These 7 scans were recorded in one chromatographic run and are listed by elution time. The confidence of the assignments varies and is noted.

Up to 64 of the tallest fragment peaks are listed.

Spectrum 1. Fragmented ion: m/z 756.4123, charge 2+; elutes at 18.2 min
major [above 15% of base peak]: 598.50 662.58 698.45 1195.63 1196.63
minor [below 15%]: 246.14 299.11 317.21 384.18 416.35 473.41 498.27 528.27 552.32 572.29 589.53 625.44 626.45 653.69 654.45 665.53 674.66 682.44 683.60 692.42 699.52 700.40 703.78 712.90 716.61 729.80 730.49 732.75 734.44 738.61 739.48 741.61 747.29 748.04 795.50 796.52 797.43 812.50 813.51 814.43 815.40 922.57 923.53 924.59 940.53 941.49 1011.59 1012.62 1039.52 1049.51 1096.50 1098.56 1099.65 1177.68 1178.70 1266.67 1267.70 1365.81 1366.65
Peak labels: 416.35 is y4+, 473.41 is y5+ +G, 698.45 is y7+ +PQ, 812.50 is y8+ +N, 940.53 is y9+ +Q, 1098.56 is y11+ +SA, 1195.63 is y12+ +P, 598.50 is y12++, 662.58 is y13++ +K, 712.90 is y14++ +T, 317.21 is b3+ +STK, 572.29 is b6+ +PSA, 700.40 is b7+ +Q, 814.43 is b8+ +N, 1039.52 is b10+ +PQ, 1266.67 is b13+ +GGI, 1365.81 is b14+ +V, 923.53 is y9-NH3+, 1177.68 is y12-H2O+, 1178.70 is y12-NH3+, 299.11 is b3-H2O+, 699.52 is y7+ isotope, 813.51 is y8+ isotope, 815.40 is b8+ isotope, 924.59 is y9-NH3+ isotope, 941.49 is y9+ isotope, 1099.65 is y11+ isotope, 1196.63 is y12+ isotope, 1267.70 is b13+ isotope, 1366.65 is b14+ isotope
What it could be:
1. STKPSAQNPQGGIVK (0.99)
Precursor error: -0.2 ppm
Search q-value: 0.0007

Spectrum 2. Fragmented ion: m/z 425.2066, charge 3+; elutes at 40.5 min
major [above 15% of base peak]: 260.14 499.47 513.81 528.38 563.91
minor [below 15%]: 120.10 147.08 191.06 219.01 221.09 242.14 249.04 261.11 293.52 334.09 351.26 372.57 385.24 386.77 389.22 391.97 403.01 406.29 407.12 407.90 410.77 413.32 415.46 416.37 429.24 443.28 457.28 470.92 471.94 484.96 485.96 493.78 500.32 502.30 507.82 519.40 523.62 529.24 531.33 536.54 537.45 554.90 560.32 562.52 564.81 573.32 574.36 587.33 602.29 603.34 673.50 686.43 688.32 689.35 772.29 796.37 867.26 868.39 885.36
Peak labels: 260.14 is y2+ +IK, 502.30 is y4+ +LE, 573.32 is y5+ +A, 688.32 is y6+ +D, 413.32 is y7++ +H, 470.92 is y8++ +D, 528.38 is y9++ +D, 563.91 is y10++ +A, 219.01 is b2+ +FA, 293.52 is b5++ +DDH, 351.26 is b6++ +D, 507.82 is b9++ +ALE, 519.40 is y9-H2O++, 191.06 is a2+, 574.36 is y5+ isotope, 689.35 is y6+ isotope
What it could be:
1. FADDHDALEIK (0.99)
Precursor error: -0.5 ppm
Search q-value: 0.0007

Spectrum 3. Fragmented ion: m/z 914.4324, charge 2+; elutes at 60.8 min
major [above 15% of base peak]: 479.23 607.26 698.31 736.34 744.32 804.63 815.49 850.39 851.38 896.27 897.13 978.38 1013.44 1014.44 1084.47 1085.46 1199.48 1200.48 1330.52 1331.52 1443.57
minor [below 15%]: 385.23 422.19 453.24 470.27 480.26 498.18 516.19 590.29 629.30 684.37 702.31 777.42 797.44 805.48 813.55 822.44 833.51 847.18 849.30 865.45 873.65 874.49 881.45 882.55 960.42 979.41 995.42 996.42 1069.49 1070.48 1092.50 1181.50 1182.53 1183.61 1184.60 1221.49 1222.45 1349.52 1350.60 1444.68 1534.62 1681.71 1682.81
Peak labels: no ion series assigned
What it could be: no reliable match

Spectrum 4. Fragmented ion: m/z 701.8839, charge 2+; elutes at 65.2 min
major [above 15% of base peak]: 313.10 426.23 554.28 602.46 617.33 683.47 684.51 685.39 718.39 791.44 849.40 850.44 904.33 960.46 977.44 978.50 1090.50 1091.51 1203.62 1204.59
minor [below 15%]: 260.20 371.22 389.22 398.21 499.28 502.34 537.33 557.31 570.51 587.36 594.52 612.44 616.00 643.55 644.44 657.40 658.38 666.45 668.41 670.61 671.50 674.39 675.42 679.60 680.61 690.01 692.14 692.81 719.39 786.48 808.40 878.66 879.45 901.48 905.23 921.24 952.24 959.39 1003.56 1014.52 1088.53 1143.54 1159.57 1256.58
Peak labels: 260.20 is y2+ +LK, 389.22 is y3+ +E, 502.34 is y4+ +L, 617.33 is y5+ +D, 718.39 is y6+ +T, 849.40 is y7+ +M, 977.44 is y8+ +Q, 1090.50 is y9+ +L, 1203.62 is y10+ +L, 602.46 is y10++, 666.45 is y11++ +Q, 313.10 is b3+ +AQL, 426.23 is b4+ +L, 554.28 is b5+ +Q, 786.48 is b7+ +MT, 901.48 is b8+ +D, 1014.52 is b9+ +L, 1143.54 is b10+ +E, 1256.58 is b11+ +L, 371.22 is y3-H2O+, 960.46 is y8-NH3+, 537.33 is b5-NH3+, 668.41 is b6-NH3+, 398.21 is a4+, 692.81 is p-H2O++, 719.39 is y6+ isotope, 850.44 is y7+ isotope, 978.50 is y8+ isotope, 1091.51 is y9+ isotope, 1204.59 is y10+ isotope
What it could be:
1. AQLLQMTDLELK (0.99)
Precursor error: -0.4 ppm
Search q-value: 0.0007

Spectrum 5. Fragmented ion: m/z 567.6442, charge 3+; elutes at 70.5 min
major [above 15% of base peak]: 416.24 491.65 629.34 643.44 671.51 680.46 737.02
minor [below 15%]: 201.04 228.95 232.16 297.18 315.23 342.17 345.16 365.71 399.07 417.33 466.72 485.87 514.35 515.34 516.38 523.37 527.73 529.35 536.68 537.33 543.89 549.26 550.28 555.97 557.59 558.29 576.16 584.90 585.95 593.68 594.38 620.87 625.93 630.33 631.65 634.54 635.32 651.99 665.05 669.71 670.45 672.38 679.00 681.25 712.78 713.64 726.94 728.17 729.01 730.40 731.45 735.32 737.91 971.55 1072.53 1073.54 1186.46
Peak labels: 232.16 is y2+ +GR, 345.16 is y3+ +L, 416.24 is y4+ +A, 515.34 is y5+ +V, 629.34 is y6+ +N, 543.89 is y10++, 594.38 is y11++ +T, 651.99 is y12++ +D, 680.46 is y13++ +G, 737.02 is y14++ +L, 491.65 is y14+++, 228.95 is b2+ +DL, 342.17 is b3+ +L, 514.35 is b5+ +GD, 1072.53 is b10+, 536.68 is b10++, 593.68 is b11++ +N, 643.44 is b12++ +V, 679.00 is b13++ +A, 735.32 is b14++ +L, 671.51 is y13-H2O++, 527.73 is b10-H2O++, 634.54 is b12-H2O++, 201.04 is a2+, 417.33 is y4+ isotope, 516.38 is y5+ isotope, 630.33 is y6+ isotope, 1073.54 is b10+ isotope
What it could be:
1. DLLGDTDKLTNVALGR (0.99)
Precursor error: +0.2 ppm
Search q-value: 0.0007

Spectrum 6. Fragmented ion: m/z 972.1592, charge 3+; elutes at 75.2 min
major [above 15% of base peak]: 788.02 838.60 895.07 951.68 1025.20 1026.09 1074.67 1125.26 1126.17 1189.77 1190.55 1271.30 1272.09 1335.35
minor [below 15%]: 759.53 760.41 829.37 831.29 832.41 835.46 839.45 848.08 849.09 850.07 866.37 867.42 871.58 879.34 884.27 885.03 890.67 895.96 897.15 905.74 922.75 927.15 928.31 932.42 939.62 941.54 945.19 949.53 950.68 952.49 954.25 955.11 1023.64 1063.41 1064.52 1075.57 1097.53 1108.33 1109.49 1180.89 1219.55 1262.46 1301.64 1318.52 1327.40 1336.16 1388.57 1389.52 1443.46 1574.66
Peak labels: 1063.41 is y9+, 788.02 is y14++, 838.60 is y15++ +T, 895.07 is y16++ +L, 951.68 is y17++ +I, 1025.20 is y18++ +F, 1074.67 is y19++ +V, 1125.26 is y20++ +T, 1189.77 is y21++ +E, 1271.30 is y22++ +Y, 848.08 is y22+++, 1335.35 is y23++ +Q, 866.37 is b7+, 867.42 is b7+ isotope
What it could be:
1. MNQYETVFILTPVLSDEQMKETVAK (0.90)
Precursor error: +1.8 ppm
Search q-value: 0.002

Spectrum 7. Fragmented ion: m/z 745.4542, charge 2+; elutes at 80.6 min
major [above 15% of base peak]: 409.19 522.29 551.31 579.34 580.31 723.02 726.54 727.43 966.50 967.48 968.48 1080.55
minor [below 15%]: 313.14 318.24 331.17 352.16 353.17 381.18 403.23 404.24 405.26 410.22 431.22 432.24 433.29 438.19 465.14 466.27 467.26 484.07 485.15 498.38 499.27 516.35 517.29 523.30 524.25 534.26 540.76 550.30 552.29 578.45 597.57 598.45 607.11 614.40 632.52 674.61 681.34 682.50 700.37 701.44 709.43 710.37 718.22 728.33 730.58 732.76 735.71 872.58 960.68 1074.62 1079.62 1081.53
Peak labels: no ion series assigned
What it could be: no reliable match

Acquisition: The sample was digested using trypsin. Instrument: LTQ Orbitrap Velos (fragmentation by CID). Fragments were measured at unit resolution, so match them within 0.5 m/z.